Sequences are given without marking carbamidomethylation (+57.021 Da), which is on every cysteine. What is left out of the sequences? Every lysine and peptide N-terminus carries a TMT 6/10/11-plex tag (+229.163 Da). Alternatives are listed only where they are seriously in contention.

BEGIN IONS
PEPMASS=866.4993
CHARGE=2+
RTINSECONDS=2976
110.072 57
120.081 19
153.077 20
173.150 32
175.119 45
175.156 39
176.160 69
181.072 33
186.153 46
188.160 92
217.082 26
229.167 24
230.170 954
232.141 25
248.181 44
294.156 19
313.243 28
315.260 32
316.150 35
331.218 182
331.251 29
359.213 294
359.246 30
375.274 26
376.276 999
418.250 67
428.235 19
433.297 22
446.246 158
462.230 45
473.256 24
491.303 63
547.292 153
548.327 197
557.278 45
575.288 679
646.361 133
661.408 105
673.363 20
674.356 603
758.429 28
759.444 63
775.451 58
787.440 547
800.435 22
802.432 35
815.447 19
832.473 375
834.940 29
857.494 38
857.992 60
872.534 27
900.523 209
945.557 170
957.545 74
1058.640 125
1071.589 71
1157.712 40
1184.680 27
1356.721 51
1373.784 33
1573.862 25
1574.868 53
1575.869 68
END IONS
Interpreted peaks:
376.28 y1 +K
491.30 y2 +D
548.33 y3 +G
661.41 y4 +L
775.45 y5 +N
832.47 y6 +G
945.56 y7 +I
1058.64 y8 +L
1157.71 y9 +V
1373.78 y11 +SE
359.21 b1 +E
446.25 b2 +S
575.29 b3 +E
674.36 b4 +V
787.44 b5 +L
900.52 b6 +I
957.55 b7 +G
1071.59 b8 +N
1184.68 b9 +L
1356.72 b11 +GD
359.25 y1-NH3
758.43 y5-NH3
815.45 y6-NH3
428.24 b2-H2O
557.28 b3-H2O
331.22 a1
418.25 a2
547.29 a3
646.36 a4
759.44 a5
872.53 a6
857.49 precursor-H2O++
857.99 precursor-NH3++
217.08 int SE
316.15 int SEV
230.17 cleaved tag
Proposed peptide: ESEVLIGNLGDK (very strong, 99%)
Modifications: only the fixed ones
Elemental formula: C70[13C]8H132N16[15N]2O25
Error: +1.2 ppm
Intensity explained: 87%
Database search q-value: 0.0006
Precursor neutral mass: 1730.984 Da

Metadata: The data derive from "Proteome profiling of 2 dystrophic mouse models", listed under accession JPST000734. Sample source (organism): Mus musculus. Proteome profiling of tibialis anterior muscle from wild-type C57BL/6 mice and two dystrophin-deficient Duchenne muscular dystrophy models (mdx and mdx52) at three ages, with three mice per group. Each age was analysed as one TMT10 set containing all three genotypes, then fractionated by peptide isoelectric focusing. Sample conditions: strain: C57BL/6 background; material: tibialis anterior muscle; health: mixed: healthy and Duchenne muscular dystrophy models; time: 16 weeks of age; multiplexed genotypes: wild type, mdx, mdx52 (3 mice each); fraction: IEF fraction 24. The protease used was trypsin. Recorded with HCD fragmentation (instrument: Q Exactive).